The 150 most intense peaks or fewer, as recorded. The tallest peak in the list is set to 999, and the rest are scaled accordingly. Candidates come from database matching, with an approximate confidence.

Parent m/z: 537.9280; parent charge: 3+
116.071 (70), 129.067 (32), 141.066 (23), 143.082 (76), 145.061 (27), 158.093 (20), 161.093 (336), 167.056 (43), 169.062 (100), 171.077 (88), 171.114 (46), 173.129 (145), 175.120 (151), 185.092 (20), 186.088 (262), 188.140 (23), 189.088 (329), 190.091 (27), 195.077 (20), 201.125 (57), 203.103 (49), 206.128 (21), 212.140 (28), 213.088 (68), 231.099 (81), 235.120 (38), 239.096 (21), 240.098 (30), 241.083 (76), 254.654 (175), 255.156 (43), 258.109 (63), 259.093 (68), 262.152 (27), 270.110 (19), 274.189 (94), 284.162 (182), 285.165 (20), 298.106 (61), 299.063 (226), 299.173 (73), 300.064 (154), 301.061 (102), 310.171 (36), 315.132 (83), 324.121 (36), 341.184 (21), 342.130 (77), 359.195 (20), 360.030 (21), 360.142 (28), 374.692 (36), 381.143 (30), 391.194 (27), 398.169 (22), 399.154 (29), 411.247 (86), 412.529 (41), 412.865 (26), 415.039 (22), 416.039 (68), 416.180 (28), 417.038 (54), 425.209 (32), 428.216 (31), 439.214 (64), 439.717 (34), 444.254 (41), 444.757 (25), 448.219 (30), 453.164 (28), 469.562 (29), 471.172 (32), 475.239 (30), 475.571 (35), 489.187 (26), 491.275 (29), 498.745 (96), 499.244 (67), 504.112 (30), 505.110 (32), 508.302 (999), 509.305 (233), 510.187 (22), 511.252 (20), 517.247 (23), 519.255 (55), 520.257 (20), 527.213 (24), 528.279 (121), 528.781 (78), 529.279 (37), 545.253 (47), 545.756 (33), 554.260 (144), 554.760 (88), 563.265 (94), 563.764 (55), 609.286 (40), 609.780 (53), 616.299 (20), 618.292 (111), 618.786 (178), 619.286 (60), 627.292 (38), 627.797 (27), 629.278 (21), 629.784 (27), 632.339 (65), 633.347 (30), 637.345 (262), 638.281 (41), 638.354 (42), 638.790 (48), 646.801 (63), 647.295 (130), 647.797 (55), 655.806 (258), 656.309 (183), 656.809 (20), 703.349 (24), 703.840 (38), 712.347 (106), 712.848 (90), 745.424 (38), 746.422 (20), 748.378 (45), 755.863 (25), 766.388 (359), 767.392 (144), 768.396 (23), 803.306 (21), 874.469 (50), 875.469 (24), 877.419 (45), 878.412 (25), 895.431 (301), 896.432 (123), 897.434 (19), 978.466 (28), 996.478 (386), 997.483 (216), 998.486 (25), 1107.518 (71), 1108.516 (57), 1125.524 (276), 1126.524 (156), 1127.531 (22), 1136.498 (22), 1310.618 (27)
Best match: TSLGQETEEEPHVR
Estimated confidence: high
Calculated monoisotopic mass: 1610.7536 Da | Error: +5.3 ppm | Species: Homo sapiens
Peaks accounted for: 175.120 is y1+ | 274.189 is y2+ | 411.247 is y3+ | 206.128 is y3++ | 508.302 is y4+ | 254.654 is y4++ | 637.345 is y5+ | 766.388 is y6+ | 895.431 is y7+ | 448.219 is y7++ | 996.478 is y8+ | 498.745 is y8++ | 1125.524 is y9+ | 563.265 is y9++ | 627.292 is y10++ | 655.806 is y11++ | 712.347 is y12++ | 755.863 is y13++ | 189.088 is b2+ | 359.195 is b4+ | 616.299 is b6+ | 158.093 is y1-NH3+ | 491.275 is y4-NH3+ | 310.171 is y5-H2O++ | 748.378 is y6-H2O+ | 374.692 is y6-H2O++ | 877.419 is y7-H2O+ | 439.214 is y7-H2O++ | 978.466 is y8-H2O+ | 1107.518 is y9-H2O+ | 554.260 is y9-H2O++ | 618.292 is y10-H2O++ | 618.786 is y10-NH3++ | 646.801 is y11-H2O++ | 647.295 is y11-NH3++ | 703.349 is y12-H2O++ | 703.840 is y12-NH3++ | 171.077 is b2-H2O+ | 284.162 is b3-H2O+ | 341.184 is b4-H2O+ | 161.093 is a2+ | 171.114 is internal-LG | 173.129 is internal-SL-CO | 186.088 is internal-GQ | 201.125 is internal-SL | 203.103 is internal-ET-CO | 213.088 is internal-ET-H2O | 231.099 is internal-ET | 235.120 is internal-PH | 240.098 is internal-QE-H2O | 241.083 is internal-EE-H2O | 258.109 is internal-QE | 259.093 is internal-EE | 299.173 is internal-LGQ | 315.132 is internal-GQE | 342.130 is internal-ETE-H2O | 360.142 is internal-ETE | 416.180 is internal-GQET | 428.216 is internal-LGQE | 489.187 is internal-ETEE | 190.091 is b2+ iso1 | 255.156 is y4++ iso1 | 285.165 is b3-H2O+ iso1 | 439.717 is y7-H2O++ iso1 | 499.244 is y8++ iso1 | 509.305 is y4+ iso1 | 554.760 is y9-H2O++ iso1 | 563.764 is y9++ iso1 | 619.286 is y10-NH3++ iso1 | 627.797 is y10++ iso1 | 638.354 is y5+ iso1 | 647.797 is y11-NH3++ iso1 | 656.309 is y11++ iso1 | 656.809 is y11++ iso2 | 712.848 is y12++ iso1 | 767.392 is y6+ iso1 | 768.396 is y6+ iso2 | 896.432 is y7+ iso1 | 897.434 is y7+ iso2 | 997.483 is y8+ iso1 | 998.486 is y8+ iso2 | 1108.516 is y9-H2O+ iso1 | 1126.524 is y9+ iso1 | 1127.531 is y9+ iso2

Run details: The biological source of the sample is Homo sapiens. Fragmentation: HCD.